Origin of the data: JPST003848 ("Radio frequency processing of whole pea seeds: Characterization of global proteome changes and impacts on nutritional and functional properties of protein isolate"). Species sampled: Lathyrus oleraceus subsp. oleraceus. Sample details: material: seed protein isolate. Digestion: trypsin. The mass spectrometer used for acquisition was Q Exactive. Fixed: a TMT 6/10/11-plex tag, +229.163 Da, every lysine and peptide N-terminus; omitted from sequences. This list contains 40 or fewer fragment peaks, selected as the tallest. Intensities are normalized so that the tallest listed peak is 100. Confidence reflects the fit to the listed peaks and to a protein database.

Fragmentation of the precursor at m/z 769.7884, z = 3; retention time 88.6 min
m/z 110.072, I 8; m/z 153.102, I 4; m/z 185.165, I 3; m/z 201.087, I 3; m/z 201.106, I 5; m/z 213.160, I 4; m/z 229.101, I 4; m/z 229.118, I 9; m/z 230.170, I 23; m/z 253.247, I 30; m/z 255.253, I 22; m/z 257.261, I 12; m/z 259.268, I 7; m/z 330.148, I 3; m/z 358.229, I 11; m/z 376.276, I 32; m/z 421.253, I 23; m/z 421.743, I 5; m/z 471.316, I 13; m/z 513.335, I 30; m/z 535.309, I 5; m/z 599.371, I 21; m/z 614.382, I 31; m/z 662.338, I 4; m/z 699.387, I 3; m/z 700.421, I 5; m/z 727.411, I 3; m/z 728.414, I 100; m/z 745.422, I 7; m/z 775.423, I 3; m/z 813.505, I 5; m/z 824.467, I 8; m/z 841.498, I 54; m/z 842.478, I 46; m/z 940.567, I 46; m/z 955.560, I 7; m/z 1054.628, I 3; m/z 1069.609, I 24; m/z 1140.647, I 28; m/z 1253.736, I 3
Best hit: QIQELVEAIVLPMTHK, probability 0.99
Calculated monoisotopic mass: 2306.3438 Da
Cleavages seen: 15 of 15
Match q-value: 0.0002
Taxon: Pisum sativum
Stretches of unproven order: none
Ion assignments: b4 728.414 | b5 841.498 | b6 940.567 | y5 842.478 | y1 376.276 | y3 614.382 | y2 513.335 | b8 1140.647 | b7 1069.609 | tag ion 230.170 | b3 599.371 | b2 471.316 | b1 358.229 | int(VE) 229.118 | b5-NH3 824.467 | immonium H 110.072 | y4 745.422 | y6 955.560 | int(PM-CO) 201.106 | a4 700.421 | a5 813.505 | y5^2 421.743 | int(PM) 229.101 | int(LV) 213.160 | int(LV-CO) 185.165 | y4-H2O 727.411 | b9 1253.736 | int(PMT) 330.148 | y7 1054.628 | int(EA) 201.087